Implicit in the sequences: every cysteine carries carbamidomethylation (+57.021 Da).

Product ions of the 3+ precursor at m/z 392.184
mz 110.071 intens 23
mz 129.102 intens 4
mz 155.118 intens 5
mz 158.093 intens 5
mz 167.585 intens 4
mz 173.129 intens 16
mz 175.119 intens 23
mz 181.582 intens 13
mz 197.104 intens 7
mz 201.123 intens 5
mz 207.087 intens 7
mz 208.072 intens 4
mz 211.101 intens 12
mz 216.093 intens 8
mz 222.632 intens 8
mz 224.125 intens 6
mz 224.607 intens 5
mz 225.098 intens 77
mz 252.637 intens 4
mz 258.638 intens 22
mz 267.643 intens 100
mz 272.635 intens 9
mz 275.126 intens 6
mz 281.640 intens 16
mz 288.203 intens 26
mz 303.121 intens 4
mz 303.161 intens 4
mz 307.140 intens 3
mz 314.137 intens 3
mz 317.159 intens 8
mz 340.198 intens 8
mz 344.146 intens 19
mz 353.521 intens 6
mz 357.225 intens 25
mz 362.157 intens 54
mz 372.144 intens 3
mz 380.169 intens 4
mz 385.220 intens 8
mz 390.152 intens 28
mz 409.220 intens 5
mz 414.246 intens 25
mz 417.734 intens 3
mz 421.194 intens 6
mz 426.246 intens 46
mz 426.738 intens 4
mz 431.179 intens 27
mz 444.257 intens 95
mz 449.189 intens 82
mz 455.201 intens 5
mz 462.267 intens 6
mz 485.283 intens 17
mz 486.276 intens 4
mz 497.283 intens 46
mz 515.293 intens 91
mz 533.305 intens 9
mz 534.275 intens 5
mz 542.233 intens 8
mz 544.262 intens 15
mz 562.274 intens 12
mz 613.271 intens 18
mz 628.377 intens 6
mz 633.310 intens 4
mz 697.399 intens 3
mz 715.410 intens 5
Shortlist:
1. SHHSLASS[+79.9663]LR, 0.98
Modified residues: phosphorylation on S8 | Elemental formula: C45H76N17O18P | Calculated mass: 1173.5292 Da | Bond coverage: 8 of 9 | From protein: Segment polarity protein dishevelled homolog DVL-3 (DVL3, Q92997) | Protein positions: 636-645 | Taxon: Homo sapiens | Order not shown by the fragments: S1-H2
Fragment annotation: 175.119 [y1], 288.203 [y2], 455.201 [y3], 542.233 [y4], 613.271 [y5], 307.140 [y5^2], 225.098 [b2], 362.157 [b3], 181.582 [b3^2], 449.189 [b4], 562.274 [b5], 281.640 [b5^2], 633.310 [b6], 317.159 [b6^2], 158.093 [y1-NH3], 357.225 [y3-H3PO4], 444.257 [y4-H3PO4], 222.632 [y4-H3PO4^2], 515.293 [y5-H3PO4], 628.377 [y6-H3PO4], 715.410 [y7-H3PO4], 426.738 [y8-H3PO4^2], 207.087 [b2-H2O], 344.146 [b3-H2O], 431.179 [b4-H2O], 216.093 [b4-H2O^2], 272.635 [b5-H2O^2], 197.104 [a2], 421.194 [a4], 534.275 [a5], 173.129 [int(SL-CO)], 201.123 [int(SL)], 275.126 [int(HH)], 409.220 [int(HSLA)], 110.071 [imm. H]

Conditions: The sample under study is from Homo sapiens. Conditions of this sample: strain: HEK293; material: immunoprecipitated FLAG-DVL3 gel band from cells; genotype: FLAG-DVL3 overexpression; extract: TiO2 phosphopeptide enrichment; method: nanoLC-MS/MS DDA HCD, 65 min gradient. Cleavage enzyme: trypsin. The method of fragmentation was HCD.